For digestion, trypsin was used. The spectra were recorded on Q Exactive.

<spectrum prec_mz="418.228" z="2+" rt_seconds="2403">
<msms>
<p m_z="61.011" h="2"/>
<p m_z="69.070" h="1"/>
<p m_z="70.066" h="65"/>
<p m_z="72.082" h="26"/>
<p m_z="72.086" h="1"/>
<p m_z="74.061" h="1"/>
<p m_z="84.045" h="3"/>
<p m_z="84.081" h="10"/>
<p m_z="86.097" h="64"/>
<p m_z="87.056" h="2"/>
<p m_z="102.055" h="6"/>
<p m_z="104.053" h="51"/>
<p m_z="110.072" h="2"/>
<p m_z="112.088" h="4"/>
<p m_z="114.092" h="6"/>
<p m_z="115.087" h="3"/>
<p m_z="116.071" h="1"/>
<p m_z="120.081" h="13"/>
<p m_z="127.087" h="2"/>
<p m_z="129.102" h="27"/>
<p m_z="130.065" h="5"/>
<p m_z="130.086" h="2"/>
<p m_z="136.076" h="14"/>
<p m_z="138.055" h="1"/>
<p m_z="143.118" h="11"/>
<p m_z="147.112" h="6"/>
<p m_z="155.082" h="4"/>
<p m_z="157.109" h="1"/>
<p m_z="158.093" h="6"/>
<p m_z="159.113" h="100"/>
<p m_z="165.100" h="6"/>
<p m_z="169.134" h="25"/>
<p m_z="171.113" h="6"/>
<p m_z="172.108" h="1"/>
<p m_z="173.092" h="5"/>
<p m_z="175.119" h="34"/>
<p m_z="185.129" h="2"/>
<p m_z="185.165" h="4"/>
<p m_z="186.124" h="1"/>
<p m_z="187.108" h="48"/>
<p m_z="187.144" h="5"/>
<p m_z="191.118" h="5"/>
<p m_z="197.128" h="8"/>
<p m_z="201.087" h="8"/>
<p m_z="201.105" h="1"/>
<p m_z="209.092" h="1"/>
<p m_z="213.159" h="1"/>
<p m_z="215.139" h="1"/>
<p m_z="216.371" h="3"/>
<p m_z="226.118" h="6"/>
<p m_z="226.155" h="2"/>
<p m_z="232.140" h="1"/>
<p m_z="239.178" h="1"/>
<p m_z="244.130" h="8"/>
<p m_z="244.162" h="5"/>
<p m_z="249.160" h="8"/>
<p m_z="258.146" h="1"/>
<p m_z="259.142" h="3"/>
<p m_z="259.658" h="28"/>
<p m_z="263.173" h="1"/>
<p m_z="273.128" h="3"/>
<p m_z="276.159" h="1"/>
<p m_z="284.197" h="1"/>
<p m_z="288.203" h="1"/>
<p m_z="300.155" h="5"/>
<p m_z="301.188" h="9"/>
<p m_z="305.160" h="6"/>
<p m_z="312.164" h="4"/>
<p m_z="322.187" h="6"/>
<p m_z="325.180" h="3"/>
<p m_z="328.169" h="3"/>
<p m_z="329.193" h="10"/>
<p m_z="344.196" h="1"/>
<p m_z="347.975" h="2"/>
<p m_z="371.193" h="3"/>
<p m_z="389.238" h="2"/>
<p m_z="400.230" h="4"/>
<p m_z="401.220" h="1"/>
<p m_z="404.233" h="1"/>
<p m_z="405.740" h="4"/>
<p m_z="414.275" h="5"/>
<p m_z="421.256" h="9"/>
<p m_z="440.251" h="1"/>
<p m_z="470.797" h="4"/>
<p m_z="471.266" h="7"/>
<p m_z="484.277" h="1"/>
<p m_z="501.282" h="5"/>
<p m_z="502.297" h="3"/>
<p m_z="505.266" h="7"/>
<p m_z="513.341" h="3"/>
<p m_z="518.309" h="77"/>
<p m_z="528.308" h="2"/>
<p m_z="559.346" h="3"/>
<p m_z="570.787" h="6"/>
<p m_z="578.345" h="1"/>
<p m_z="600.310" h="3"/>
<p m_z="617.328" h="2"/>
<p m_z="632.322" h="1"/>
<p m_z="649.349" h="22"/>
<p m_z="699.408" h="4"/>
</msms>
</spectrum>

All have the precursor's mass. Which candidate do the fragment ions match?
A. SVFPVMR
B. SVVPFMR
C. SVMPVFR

C. Looking at matched b and y ions, we get 4 for A, 4 for B and 8 for C.

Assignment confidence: almost certain, 99%
Annotation: 70.066 imm(P) | 72.082 imm(V) | 104.053 imm(M) | 112.088 imm(R-NH3) | 120.081 imm(F) | 157.109 y1-H2O | 158.093 y1-NH3 | 159.113 a2 | 169.134 int(PV-CO) | 175.119 y1 | 187.108 b2 | 197.128 int(PV) | 259.658 y4 2+ | 305.160 y2-NH3 | 322.187 y2 | 325.180 y5 2+ | 328.169 int(VMP) | 344.196 int(PVF) | 404.233 y3-NH3 | 421.256 y3 | 501.282 y4-NH3 | 518.309 y4 | 632.322 y5-NH3 | 649.349 y5